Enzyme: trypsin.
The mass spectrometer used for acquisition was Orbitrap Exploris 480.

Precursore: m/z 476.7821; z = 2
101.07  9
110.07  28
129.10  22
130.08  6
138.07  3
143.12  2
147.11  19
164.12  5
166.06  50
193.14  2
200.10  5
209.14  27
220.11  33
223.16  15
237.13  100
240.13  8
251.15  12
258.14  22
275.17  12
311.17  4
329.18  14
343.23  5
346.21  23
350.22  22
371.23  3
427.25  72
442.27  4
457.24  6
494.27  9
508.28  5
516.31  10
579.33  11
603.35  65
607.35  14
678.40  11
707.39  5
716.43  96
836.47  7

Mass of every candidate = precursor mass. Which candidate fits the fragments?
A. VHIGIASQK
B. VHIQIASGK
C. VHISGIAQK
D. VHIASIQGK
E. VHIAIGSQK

Option: C; peptide: VHISGIAQK. Compare the matched b and y ions: 8 for A, 6 for B, 12 for C, 7 for D and 8 for E.

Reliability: 0.99
Fragment ions:
* 237.13 = b2
* 716.43 = y7
* 427.25 = y8^2+
* 603.35 = y6
* 110.07 = imm(H)
* 209.14 = a2
* 346.21 = y3
* 258.14 = y2-17
* 350.22 = b3
* 147.11 = y1
* 223.16 = int HI-28
* 607.35 = b6
* 329.18 = y3-17
* 251.15 = int HI
* 275.17 = y2
* 678.40 = b7
* 516.31 = y5
* 101.07 = imm(Q)
* 494.27 = b5
* 836.47 = y8-17
* 200.10 = int AQ
* 442.27 = y4-17
* 371.23 = int ISGI